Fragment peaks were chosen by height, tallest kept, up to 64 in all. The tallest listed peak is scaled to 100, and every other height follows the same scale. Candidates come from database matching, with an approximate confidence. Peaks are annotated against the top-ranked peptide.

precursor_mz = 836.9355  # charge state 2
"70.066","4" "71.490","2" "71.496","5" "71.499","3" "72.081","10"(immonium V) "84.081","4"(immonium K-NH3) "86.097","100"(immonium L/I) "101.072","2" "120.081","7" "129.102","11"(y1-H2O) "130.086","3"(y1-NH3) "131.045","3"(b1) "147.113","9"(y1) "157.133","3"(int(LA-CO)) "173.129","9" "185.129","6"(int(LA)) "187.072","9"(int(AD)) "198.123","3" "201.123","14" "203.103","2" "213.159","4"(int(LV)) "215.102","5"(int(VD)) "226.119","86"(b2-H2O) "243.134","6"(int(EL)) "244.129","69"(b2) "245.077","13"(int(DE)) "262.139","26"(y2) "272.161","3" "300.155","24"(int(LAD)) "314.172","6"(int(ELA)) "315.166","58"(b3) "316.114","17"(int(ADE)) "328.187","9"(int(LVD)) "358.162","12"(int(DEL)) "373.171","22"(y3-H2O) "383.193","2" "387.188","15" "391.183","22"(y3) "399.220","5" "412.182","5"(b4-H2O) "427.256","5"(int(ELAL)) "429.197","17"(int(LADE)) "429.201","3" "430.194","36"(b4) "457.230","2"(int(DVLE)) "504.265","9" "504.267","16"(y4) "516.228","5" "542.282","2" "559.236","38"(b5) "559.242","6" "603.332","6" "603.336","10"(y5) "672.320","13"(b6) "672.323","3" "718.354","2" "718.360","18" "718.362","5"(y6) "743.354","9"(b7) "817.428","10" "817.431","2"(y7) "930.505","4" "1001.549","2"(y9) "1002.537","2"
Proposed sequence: [Carbamyl]-SLADELALVDVLEDK, good
Formula: C72H121N17O28
Calculated monoisotopic mass: 1671.8567 Da
Bonds covered: 14 of 14
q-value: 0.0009
Organism: Homo sapiens
Order taken from the database: none

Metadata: The sample originates from Homo sapiens. Experimental condition: strain: SH-SY5Y; material: cell lysate tryptic digest (pooled, untreated cells); treatment: tyrosinase conversion; dose: tyrosinase:peptide 2:1. Protein cleavage by trypsin. The spectra were recorded on Q Exactive.